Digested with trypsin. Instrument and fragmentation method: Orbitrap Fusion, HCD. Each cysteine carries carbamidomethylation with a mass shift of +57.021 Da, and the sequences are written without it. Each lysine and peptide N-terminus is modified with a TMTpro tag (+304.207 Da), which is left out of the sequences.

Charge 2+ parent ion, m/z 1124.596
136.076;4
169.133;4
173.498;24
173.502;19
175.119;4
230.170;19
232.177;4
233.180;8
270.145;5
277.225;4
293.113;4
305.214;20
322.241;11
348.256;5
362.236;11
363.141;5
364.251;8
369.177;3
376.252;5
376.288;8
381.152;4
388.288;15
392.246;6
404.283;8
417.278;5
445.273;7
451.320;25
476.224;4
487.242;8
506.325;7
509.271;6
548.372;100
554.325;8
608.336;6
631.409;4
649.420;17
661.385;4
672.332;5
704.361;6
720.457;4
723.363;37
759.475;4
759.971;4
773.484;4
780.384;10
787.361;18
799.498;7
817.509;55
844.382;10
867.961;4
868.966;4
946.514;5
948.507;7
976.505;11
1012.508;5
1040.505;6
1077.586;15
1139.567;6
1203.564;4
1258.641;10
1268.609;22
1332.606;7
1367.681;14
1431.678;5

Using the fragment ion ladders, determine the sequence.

Converting the precursor at m/z 1124.596 (2+) to neutral mass gives 2247.177 Da.

The y ladder begins at 19.018 (water plus a proton) and is read from the C-terminus:
y1 451.320: +432.302 = K(+304.21)
y2 548.372: +97.052 = P
y3 649.420: +101.048 = T
y4 720.457: +71.037 = A
y5 817.509: +97.052 = P
Last y ion to MH+: 1430.68 = a gap, not read here

Take a proton (1.007) as the start and read the b series from the N-terminus:
b1 362.236: +361.229 = G with the terminal +304.21
b2 509.271: +147.035 = M(+15.99)
b3 672.332: +163.061 = Y
b4 787.361: +115.029 = D
b5 844.382: +57.021 = G
b7 1040.505: +196.123 = a gap consistent with P + V
b8 1203.564: +163.059 = Y
b9 1332.606: +129.042 = E
b10 1431.678: +99.072 = V

From these steps alone: GM(+15.99)YDG[196.123]YEVPATPK.

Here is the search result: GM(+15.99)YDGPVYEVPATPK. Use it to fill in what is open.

PV weighs 196.121, for the gap of 196.123.
The peptide's calculated mass is 2247.174 Da.

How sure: confident
Labelled peaks: 548.372 [y2], 817.509 [y5], 723.363 [b4-64], 451.320 [y1], 1268.609 [b9-64], 305.214 [cleaved tag], 787.361 [b4], 649.420 [y3], 1367.681 [b10-64], 976.505 [b7-64], 362.236 [b1], 780.384 [b5-64], 844.382 [b5], 445.273 [b2-64], 799.498 [y5-18], 1332.606 [b9], 1040.505 [b7], 608.336 [b3-64], 1139.567 [b8-64], 509.271 [b2], 1431.678 [b10], 1012.508 [a7], 270.145 [internal PAT], 672.332 [b3], 631.409 [y3-18], 720.457 [y4], 293.113 [internal YE], 136.076 [imm(Y)], 1203.564 [b8], 369.177 [internal DGPV]